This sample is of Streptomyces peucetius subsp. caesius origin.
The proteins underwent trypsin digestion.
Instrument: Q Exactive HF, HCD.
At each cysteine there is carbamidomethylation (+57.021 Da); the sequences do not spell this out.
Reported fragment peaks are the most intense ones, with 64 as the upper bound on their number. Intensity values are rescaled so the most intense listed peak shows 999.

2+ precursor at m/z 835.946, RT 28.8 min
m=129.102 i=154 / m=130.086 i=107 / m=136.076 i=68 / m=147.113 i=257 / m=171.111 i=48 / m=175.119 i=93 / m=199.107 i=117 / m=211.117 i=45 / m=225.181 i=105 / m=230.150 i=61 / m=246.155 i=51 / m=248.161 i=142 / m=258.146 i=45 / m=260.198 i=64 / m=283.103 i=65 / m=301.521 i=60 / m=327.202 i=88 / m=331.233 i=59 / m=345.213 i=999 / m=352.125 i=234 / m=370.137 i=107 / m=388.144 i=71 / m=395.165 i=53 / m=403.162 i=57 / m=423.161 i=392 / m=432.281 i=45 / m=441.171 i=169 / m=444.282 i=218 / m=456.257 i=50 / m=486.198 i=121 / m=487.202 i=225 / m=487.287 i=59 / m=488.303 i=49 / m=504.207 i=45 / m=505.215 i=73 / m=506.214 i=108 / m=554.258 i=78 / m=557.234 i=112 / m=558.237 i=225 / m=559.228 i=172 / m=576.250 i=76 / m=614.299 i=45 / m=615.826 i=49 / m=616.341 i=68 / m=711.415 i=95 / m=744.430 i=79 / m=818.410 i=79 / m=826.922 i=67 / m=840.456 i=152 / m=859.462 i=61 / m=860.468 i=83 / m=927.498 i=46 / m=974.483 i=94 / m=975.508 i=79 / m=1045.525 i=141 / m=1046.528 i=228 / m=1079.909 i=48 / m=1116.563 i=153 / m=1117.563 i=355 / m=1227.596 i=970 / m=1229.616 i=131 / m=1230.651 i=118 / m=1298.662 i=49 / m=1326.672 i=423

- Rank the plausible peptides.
  ARVEAALESGQDVPTK
Est. probability: 0.90

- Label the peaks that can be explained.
  y1-H2O (129.102) | y1-NH3 (130.086) | y1 (147.113) | internal-PT-CO (171.111) | internal-PT (199.107) | b2-NH3 (211.117) | y2-H2O (230.150) | y2 (248.161) | y3-H2O (327.202) | y3 (345.213) | internal-SGQD (388.144) | y4 (444.282) | b4 (456.257) | b12^2 (614.299) | b7 (711.415) | b8 (840.456) | b9 (927.498) | b12 (1227.596) | a13 (1298.662) | b13 (1326.672)

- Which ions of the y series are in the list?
  y1, y2, y3 and y4.